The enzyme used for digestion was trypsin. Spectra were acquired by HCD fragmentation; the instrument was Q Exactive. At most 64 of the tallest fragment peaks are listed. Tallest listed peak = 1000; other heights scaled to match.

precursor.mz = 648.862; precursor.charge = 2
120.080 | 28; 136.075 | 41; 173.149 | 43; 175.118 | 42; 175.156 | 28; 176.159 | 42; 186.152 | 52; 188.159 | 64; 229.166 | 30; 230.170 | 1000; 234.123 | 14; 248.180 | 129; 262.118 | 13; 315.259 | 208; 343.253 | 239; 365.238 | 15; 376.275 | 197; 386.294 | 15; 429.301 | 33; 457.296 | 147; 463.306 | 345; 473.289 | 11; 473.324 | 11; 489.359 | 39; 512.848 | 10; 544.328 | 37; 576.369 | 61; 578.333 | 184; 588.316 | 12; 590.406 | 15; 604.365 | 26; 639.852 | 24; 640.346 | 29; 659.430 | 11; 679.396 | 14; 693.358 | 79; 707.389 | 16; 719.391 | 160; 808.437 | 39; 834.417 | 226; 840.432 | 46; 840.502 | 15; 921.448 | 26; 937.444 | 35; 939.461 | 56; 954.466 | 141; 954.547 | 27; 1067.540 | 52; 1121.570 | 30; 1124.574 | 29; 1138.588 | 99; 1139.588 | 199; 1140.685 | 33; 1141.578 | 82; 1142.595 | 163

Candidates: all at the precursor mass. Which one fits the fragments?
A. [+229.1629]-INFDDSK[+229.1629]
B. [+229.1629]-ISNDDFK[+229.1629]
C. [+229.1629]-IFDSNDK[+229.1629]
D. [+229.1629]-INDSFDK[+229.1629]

A: [+229.1629]-INFDDSK[+229.1629]. b and y ions matched to peaks: 12 for A, 5 for B, 4 for C and 6 for D.

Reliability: 99%
Matched peaks: {"y1+": 376.275, "y2+": 463.306, "y3+": 578.333, "y4+": 693.358, "y5+": 840.432, "y6+": 954.466, "b1+": 343.253, "b2+": 457.296, "b3+": 604.365, "b4+": 719.391, "b5+": 834.417, "b6+": 921.448, "y6-NH3+": 937.444, "a1+": 315.259, "a2+": 429.301, "a3+": 576.369, "parent-H2O++": 639.852, "parent-NH3++": 640.346, "internal NF-CO": 234.123, "internal NF": 262.118, "imm. F": 120.080, "cleaved tag": 230.170}